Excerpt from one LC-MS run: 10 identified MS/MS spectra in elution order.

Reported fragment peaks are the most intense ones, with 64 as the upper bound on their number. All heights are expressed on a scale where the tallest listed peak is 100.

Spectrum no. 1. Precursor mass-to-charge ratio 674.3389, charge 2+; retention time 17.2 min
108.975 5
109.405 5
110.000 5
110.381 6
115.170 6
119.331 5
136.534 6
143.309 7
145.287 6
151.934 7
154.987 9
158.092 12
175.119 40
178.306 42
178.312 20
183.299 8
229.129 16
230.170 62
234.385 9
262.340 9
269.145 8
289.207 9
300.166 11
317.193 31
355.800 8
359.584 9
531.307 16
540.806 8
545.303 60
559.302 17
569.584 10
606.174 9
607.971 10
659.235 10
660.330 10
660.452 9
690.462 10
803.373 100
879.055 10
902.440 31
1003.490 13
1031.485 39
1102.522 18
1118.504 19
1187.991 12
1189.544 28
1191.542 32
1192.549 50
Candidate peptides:
1. (tmt)-SNQEDVEAAR (confidence 0.99)
Mass error: +0.2 ppm
Protein match: Lactase/phlorizin hydrolase (Lct, F8VPT3)
Organism: Mus musculus
Assigned peaks:
m/z 175.119: y1+
m/z 317.193: y3+
m/z 545.303: y5+
m/z 660.330: y6+
m/z 559.302: b3+
m/z 803.373: b5+
m/z 902.440: b6+
m/z 1031.485: b7+
m/z 1102.522: b8+
m/z 158.092: y1-NH3+
m/z 229.129: y2-NH3+
m/z 300.166: y3-NH3+
m/z 289.207: a1+
m/z 531.307: a3+
m/z 1003.490: a7+
m/z 230.170: cleaved tag

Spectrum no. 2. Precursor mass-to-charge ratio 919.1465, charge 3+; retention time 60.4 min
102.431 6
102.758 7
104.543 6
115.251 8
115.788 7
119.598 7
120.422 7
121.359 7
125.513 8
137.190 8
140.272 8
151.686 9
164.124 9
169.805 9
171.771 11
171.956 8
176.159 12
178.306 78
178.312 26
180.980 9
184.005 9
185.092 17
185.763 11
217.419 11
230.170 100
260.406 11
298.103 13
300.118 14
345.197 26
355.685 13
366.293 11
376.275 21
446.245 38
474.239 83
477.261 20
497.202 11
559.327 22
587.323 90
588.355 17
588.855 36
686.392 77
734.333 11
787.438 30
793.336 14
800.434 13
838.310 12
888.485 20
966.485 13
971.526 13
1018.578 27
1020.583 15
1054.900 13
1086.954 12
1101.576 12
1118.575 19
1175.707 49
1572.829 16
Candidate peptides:
1. (tmt)-DEIVTTTEC(cam)TAEPEESK(tmt)K(tmt) as its M+1 isotope (confidence 0.99)
Protein match: Polymeric immunoglobulin receptor (Pigr, O70570)
Organism: Mus musculus
Assigned peaks:
m/z 376.275: y1+
m/z 1175.707: y6+
m/z 588.355: y6++
m/z 345.197: b1+
m/z 474.239: b2+
m/z 587.323: b3+
m/z 686.392: b4+
m/z 787.438: b5+
m/z 888.485: b6+
m/z 1118.575: b8+
m/z 971.526: b7-H2O+
m/z 446.245: a2+
m/z 559.327: a3+
m/z 800.434: PEESK(tmt) internal
m/z 230.170: cleaved tag
m/z 588.855: y6++ 13C

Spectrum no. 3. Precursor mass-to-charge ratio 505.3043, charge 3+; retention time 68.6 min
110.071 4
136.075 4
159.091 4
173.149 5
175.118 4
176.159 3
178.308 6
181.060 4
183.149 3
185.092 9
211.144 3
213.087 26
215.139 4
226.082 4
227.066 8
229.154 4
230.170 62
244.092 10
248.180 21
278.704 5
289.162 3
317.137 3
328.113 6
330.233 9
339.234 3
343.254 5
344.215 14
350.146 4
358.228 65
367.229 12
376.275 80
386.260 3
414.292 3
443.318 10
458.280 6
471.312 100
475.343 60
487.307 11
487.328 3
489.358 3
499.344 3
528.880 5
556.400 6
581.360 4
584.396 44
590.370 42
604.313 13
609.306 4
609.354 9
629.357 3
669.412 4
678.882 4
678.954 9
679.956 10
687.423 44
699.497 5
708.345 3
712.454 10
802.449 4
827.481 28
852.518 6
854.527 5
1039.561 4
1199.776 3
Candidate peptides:
1. (tmt)-QLIQDPDVK(tmt) (confidence 0.99)
Mass error: -0.4 ppm
Protein match: Arylacetamide deacetylase (Aadac, Q99PG0)
Organism: Mus musculus
Assigned peaks:
m/z 376.275: y1+
m/z 475.343: y2+
m/z 590.370: y3+
m/z 687.423: y4+
m/z 344.215: y4++
m/z 802.449: y5+
m/z 358.228: b1+
m/z 471.312: b2+
m/z 584.396: b3+
m/z 712.454: b4+
m/z 827.481: b5+
m/z 1039.561: b7+
m/z 669.412: y4-H2O+
m/z 330.233: a1+
m/z 443.318: a2+
m/z 556.400: a3+
m/z 185.092: DP-CO internal
m/z 213.087: DP internal
m/z 244.092: QD internal
m/z 328.113: DPD internal
m/z 230.170: cleaved tag

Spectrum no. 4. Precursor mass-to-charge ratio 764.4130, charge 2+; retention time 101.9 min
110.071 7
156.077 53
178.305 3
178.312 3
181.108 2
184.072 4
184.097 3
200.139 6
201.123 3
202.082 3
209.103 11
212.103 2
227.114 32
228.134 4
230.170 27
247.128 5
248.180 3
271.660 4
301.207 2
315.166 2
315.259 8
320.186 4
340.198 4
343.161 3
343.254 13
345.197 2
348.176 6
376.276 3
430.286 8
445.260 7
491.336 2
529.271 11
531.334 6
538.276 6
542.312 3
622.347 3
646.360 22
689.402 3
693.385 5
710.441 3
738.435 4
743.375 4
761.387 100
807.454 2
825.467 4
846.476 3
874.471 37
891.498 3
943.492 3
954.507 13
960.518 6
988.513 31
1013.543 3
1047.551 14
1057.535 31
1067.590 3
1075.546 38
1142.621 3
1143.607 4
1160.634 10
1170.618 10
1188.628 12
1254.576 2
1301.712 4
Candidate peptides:
1. (tmt)-LSTDDLNSLIAH (confidence 0.99)
Mass error: -1.9 ppm
Protein match: MICOS complex subunit Mic60 (Immt, Q8CAQ8)
Organism: Mus musculus
Assigned peaks:
m/z 156.077: y1+
m/z 227.114: y2+
m/z 340.198: y3+
m/z 343.254: b1+
m/z 430.286: b2+
m/z 531.334: b3+
m/z 646.360: b4+
m/z 761.387: b5+
m/z 874.471: b6+
m/z 988.513: b7+
m/z 1075.546: b8+
m/z 1188.628: b9+
m/z 1301.712: b10+
m/z 209.103: y2-H2O+
m/z 743.375: b5-H2O+
m/z 1057.535: b8-H2O+
m/z 1170.618: b9-H2O+
m/z 315.259: a1+
m/z 846.476: a6+
m/z 960.518: a7+
m/z 1047.551: a8+
m/z 1160.634: a9+
m/z 184.072: NS-H2O internal
m/z 200.139: LN-CO internal
m/z 201.123: SL internal
m/z 202.082: NS internal
m/z 228.134: LN internal
m/z 315.166: LNS internal
m/z 343.161: DLN internal
m/z 110.071: H immonium
m/z 230.170: cleaved tag

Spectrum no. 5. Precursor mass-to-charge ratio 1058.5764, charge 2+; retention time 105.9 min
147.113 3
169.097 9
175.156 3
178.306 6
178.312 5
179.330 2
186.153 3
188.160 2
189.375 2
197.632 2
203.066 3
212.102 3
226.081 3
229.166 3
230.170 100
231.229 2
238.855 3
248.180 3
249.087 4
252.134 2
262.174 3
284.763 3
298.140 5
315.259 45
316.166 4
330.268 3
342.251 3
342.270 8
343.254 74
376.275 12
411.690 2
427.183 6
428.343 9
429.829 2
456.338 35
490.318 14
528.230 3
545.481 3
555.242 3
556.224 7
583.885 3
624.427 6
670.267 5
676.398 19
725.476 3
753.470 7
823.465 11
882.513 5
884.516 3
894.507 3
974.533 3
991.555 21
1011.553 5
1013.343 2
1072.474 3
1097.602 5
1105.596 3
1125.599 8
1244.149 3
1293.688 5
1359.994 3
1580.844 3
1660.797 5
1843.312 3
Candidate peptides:
1. (tmt)-IIPAEEENPAFWNK(tmt) (confidence 0.99)
Mass error: -1.1 ppm
Protein match: Alkaline phosphatase (Alpi, F8VPQ6)
Organism: Mus musculus
Assigned peaks:
m/z 376.275: y1+
m/z 490.318: y2+
m/z 676.398: y3+
m/z 823.465: y4+
m/z 894.507: y5+
m/z 991.555: y6+
m/z 1105.596: y7+
m/z 343.254: b1+
m/z 456.338: b2+
m/z 624.427: b4+
m/z 753.470: b5+
m/z 882.513: b6+
m/z 1011.553: b7+
m/z 1125.599: b8+
m/z 1293.688: b10+
m/z 974.533: y6-NH3+
m/z 315.259: a1+
m/z 428.343: a2+
m/z 725.476: a5+
m/z 1097.602: a8+
m/z 169.097: PA internal
m/z 212.102: NP internal
m/z 298.140: PAE internal
m/z 316.166: PAF internal
m/z 427.183: PAEE internal
m/z 556.224: PAEEE internal
m/z 670.267: PAEEEN internal
m/z 230.170: cleaved tag

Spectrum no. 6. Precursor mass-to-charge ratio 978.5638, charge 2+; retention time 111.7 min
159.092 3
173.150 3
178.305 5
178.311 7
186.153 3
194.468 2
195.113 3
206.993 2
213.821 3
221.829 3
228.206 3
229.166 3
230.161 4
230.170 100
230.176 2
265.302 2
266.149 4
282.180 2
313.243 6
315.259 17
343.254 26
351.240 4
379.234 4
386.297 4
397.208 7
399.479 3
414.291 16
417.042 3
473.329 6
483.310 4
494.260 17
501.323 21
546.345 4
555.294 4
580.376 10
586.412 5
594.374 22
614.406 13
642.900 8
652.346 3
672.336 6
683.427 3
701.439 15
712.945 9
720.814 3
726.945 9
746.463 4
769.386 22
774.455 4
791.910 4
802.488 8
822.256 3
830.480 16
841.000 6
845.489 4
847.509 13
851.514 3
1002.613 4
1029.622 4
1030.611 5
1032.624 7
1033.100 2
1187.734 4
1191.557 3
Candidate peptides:
1. (tmt)-LASLSEK(tmt)PPAIDWA (confidence 0.99)
Mass error: -0.2 ppm
Protein match: ATP synthase peripheral stalk subunit d, mitochondrial (Atp5pd, Q9DCX2)
Organism: Mus musculus
Assigned peaks:
m/z 672.336: y6+
m/z 769.386: y7+
m/z 343.254: b1+
m/z 414.291: b2+
m/z 501.323: b3+
m/z 614.406: b4+
m/z 701.439: b5+
m/z 830.480: b6+
m/z 1187.734: b7+
m/z 594.374: b7++
m/z 642.900: b8++
m/z 726.945: b10++
m/z 841.000: b12++
m/z 483.310: b3-H2O+
m/z 683.427: b5-H2O+
m/z 315.259: a1+
m/z 386.297: a2+
m/z 473.329: a3+
m/z 586.412: a4+
m/z 802.488: a6+
m/z 195.113: PP internal
m/z 266.149: PPA internal
m/z 282.180: PAI internal
m/z 379.234: PPAI internal
m/z 397.208: PAID internal
m/z 494.260: PPAID internal
m/z 159.092: W immonium
m/z 230.170: cleaved tag

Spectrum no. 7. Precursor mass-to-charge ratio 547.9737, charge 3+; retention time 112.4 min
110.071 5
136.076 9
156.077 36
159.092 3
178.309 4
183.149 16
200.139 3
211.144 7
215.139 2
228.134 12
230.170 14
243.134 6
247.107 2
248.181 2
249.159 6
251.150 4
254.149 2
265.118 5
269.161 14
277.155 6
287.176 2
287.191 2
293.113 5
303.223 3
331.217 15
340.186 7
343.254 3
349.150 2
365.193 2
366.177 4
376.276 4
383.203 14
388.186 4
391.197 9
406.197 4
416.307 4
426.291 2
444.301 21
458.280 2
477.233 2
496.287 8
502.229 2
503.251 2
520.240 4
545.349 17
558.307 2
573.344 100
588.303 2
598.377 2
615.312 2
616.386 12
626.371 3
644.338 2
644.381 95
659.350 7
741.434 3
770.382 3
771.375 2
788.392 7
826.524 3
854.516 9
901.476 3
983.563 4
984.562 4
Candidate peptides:
1. (tmt)-TLEAPLEYINLH (confidence 0.99)
Mass error: +1.0 ppm
Protein match: Sucrase-isomaltase, intestinal (Mgam, A0A571BF69)
Organism: Mus musculus
Assigned peaks:
m/z 156.077: y1+
m/z 269.161: y2+
m/z 383.203: y3+
m/z 496.287: y4+
m/z 659.350: y5+
m/z 788.392: y6+
m/z 901.476: y7+
m/z 331.217: b1+
m/z 444.301: b2+
m/z 573.344: b3+
m/z 644.381: b4+
m/z 741.434: b5+
m/z 854.516: b6+
m/z 983.563: b7+
m/z 251.150: y2-H2O+
m/z 365.193: y3-H2O+
m/z 366.177: y3-NH3+
m/z 770.382: y6-H2O+
m/z 426.291: b2-H2O+
m/z 626.371: b4-H2O+
m/z 303.223: a1+
m/z 416.307: a2+
m/z 545.349: a3+
m/z 616.386: a4+
m/z 826.524: a6+
m/z 183.149: PL-CO internal
m/z 200.139: IN-CO internal
m/z 211.144: PL internal
m/z 215.139: LE-CO internal
m/z 228.134: IN internal
m/z 243.134: LE internal
m/z 249.159: YI-CO internal
m/z 265.118: EY-CO internal
m/z 277.155: YI internal
m/z 293.113: EY internal
m/z 340.186: PLE internal
m/z 388.186: LEY-H2O internal
m/z 391.197: YIN internal
m/z 406.197: LEY internal
m/z 503.251: PLEY internal
m/z 520.240: EYIN internal
m/z 110.071: H immonium
m/z 136.076: Y immonium
m/z 230.170: cleaved tag
m/z 984.562: b7+ 13C

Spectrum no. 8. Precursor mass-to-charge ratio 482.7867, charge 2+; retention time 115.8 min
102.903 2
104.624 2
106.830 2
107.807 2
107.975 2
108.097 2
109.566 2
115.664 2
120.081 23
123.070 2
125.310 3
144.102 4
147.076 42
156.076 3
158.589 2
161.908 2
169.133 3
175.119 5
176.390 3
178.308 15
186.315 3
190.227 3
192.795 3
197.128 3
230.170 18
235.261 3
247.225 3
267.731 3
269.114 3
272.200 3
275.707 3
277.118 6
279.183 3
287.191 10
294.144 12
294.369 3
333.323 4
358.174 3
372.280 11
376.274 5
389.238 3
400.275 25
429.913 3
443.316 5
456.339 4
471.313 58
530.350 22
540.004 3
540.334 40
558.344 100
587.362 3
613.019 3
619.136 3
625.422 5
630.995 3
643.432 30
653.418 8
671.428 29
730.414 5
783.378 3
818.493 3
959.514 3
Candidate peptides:
1. (tmt)-GLASLFQ (confidence 0.98)
Mass error: -0.4 ppm
Protein match: Microsomal triglyceride transfer protein large subunit (Mttp, O08601)
Organism: Mus musculus
Assigned peaks:
m/z 147.076: y1+
m/z 294.144: y2+
m/z 287.191: b1+
m/z 400.275: b2+
m/z 471.313: b3+
m/z 558.344: b4+
m/z 671.428: b5+
m/z 818.493: b6+
m/z 277.118: y2-NH3+
m/z 540.334: b4-H2O+
m/z 653.418: b5-H2O+
m/z 372.280: a2+
m/z 443.316: a3+
m/z 530.350: a4+
m/z 643.432: a5+
m/z 120.081: F immonium
m/z 230.170: cleaved tag

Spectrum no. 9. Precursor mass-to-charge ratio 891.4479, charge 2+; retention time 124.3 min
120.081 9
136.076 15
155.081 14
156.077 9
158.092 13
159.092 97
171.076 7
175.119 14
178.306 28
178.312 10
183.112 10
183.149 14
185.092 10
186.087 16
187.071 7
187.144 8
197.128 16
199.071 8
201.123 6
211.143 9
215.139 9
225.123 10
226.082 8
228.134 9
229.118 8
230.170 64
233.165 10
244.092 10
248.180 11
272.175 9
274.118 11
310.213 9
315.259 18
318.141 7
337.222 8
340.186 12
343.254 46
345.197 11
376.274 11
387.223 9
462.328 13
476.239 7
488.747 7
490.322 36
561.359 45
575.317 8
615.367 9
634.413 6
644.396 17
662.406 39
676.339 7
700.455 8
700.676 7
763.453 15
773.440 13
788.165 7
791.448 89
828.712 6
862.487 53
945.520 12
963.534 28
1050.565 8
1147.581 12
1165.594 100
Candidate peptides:
1. (tmt)-LFATEATSDWLNAN (confidence 0.99)
Mass error: -1.2 ppm
Protein match: Carbamoyl-phosphate synthase [ammonia], mitochondrial (Cps1, Q8C196)
Organism: Mus musculus
Assigned peaks:
m/z 318.141: y3+
m/z 343.254: b1+
m/z 490.322: b2+
m/z 561.359: b3+
m/z 662.406: b4+
m/z 791.448: b5+
m/z 862.487: b6+
m/z 963.534: b7+
m/z 1050.565: b8+
m/z 1165.594: b9+
m/z 186.087: y2-H2O+
m/z 187.071: y2-NH3+
m/z 644.396: b4-H2O+
m/z 773.440: b5-H2O+
m/z 945.520: b7-H2O+
m/z 1147.581: b9-H2O+
m/z 315.259: a1+
m/z 462.328: a2+
m/z 634.413: a4+
m/z 763.453: a5+
m/z 228.134: LN internal
m/z 120.081: F immonium
m/z 159.092: W immonium
m/z 230.170: cleaved tag

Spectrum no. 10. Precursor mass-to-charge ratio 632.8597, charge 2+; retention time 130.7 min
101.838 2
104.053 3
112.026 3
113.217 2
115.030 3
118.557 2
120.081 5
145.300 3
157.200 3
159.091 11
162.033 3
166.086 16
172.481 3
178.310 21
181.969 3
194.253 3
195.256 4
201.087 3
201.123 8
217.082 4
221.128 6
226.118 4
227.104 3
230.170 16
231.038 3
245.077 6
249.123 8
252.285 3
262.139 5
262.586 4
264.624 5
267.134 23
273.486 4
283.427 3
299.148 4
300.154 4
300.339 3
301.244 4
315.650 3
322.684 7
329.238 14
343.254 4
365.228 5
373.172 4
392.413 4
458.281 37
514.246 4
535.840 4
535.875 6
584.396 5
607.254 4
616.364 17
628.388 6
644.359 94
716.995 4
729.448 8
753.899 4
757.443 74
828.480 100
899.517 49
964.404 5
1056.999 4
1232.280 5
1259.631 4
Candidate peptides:
1. (tmt)-VEWIAAVTF (confidence 0.99)
Mass error: -1.4 ppm
Protein match: CDGSH iron-sulfur domain-containing protein 1 (Cisd1, Q91WS0)
Organism: Mus musculus
Assigned peaks:
m/z 166.086: y1+
m/z 267.134: y2+
m/z 329.238: b1+
m/z 458.281: b2+
m/z 644.359: b3+
m/z 757.443: b4+
m/z 828.480: b5+
m/z 899.517: b6+
m/z 249.123: y2-H2O+
m/z 301.244: a1+
m/z 616.364: a3+
m/z 729.448: a4+
m/z 201.123: VT internal
m/z 120.081: F immonium
m/z 159.091: W immonium
m/z 230.170: cleaved tag

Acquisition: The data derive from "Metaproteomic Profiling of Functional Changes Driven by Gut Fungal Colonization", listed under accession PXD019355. The sample was prepared from Mus musculus. Conditions of this sample: material: jejunal tissue. The protease used was trypsin. Instrument used: Orbitrap Fusion Lumos. Fragmentation used: HCD.